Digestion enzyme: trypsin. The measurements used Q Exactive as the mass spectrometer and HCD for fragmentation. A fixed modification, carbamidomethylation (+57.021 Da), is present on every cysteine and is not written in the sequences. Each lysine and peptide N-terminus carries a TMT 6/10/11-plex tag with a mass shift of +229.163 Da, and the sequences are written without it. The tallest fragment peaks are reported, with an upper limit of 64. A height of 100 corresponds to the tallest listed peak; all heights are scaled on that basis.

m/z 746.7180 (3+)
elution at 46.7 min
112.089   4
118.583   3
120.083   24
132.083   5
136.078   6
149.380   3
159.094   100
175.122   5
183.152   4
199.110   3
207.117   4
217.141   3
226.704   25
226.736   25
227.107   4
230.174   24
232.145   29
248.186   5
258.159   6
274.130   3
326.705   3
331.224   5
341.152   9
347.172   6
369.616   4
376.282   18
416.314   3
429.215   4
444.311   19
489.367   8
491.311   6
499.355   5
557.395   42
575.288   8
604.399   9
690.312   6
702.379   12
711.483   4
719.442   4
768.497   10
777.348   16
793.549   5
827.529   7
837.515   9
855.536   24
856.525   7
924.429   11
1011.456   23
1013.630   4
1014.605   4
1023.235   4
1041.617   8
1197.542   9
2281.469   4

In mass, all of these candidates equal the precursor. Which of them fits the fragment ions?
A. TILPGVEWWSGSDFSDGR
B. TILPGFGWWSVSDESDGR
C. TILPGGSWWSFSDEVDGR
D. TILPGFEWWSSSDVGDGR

Answer: C

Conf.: 99%
Ions assigned: imm. R-NH3 = 112.089, imm. F = 120.083, imm. W = 159.094, y1 = 175.122, whole tag = 230.174, y2 = 232.145, b1 = 331.224, y3 = 347.172, a2 = 416.314, y4-NH3 = 429.215, b2 = 444.311, b3 = 557.395, y5 = 575.288, y6 = 690.312, b5 = 711.483, b6 = 768.497, y7 = 777.348, a7 = 827.529, b7-H2O = 837.515, b7 = 855.536, b7 13C = 856.525, y8 = 924.429, y9 = 1011.456, a8 = 1013.630, b8 = 1041.617, y10 = 1197.542